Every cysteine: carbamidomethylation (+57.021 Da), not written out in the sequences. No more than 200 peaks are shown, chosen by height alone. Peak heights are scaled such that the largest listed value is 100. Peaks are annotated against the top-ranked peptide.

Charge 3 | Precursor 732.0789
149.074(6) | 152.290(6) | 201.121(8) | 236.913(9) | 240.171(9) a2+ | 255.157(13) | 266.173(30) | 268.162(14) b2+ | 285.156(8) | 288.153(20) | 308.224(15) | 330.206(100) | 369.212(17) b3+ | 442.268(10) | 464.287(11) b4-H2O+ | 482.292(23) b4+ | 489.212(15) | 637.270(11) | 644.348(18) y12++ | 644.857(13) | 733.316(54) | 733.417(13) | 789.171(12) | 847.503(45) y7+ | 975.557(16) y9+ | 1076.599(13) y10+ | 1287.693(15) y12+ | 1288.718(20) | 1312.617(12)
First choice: (+26.02)-QLTLLGGPTPNTGAALEFVLR
Conf.: about even, 40%
Neutral mass: 2193.215 Da

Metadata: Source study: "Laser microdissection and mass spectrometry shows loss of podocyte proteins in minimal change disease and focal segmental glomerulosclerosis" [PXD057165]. The analysed material came from Homo sapiens. Sample details: material: kidney glomeruli (laser-microdissected, FFPE biopsy); clinical group: membranous nephropathy. The digest was prepared with trypsin. MS instrument: Q Exactive.